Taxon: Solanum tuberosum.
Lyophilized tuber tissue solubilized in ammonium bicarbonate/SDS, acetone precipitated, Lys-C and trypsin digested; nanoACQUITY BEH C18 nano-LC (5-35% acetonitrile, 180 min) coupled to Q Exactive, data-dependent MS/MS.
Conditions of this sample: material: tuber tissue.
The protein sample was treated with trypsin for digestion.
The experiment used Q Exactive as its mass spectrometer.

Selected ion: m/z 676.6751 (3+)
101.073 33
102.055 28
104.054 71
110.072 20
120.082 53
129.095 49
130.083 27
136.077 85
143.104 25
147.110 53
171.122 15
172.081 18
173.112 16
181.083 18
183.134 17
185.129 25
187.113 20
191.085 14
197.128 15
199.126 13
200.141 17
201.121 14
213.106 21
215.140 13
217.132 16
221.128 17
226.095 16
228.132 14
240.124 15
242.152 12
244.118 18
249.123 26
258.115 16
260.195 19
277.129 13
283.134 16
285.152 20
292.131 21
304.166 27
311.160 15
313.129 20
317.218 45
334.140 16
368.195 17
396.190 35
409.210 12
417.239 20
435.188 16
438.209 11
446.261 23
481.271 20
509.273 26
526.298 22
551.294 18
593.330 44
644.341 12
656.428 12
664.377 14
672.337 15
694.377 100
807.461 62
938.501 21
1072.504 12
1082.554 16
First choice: AGLGNLYQEGSMLTFEGIK (99%)
Precursor error: +0.0 ppm
Intensity explained: 56%
Bond coverage: 10 of 18
Species: Solanum tuberosum
Measured neutral mass: 2027.003 Da
Residues whose order the peaks leave open: A1-L3, G4-L6, Y7-E9, G10-S11, I18-K19
Assigned peaks: {"a2": 101.073, "imm E": 102.055, "imm M": 104.054, "imm F": 120.082, "imm Y": 136.077, "internal-LT-H2O": 197.128, "internal-NL-CO": 200.141, "internal-LT": 215.140, "internal-TF-CO": 221.128, "internal-NL": 228.132, "b3": 242.152, "internal-TF": 249.123, "y2": 260.195, "internal-YQ": 292.131, "y3": 317.218, "internal-FEG": 334.140, "b5-NH3": 396.190, "internal-TFEG": 435.188, "y4": 446.261, "b6-NH3": 509.273, "b6": 526.298, "y5": 593.330, "b7-NH3": 672.337, "y6": 694.377, "y7": 807.461, "y8": 938.501, "b11-H2O": 1072.504, "y10": 1082.554}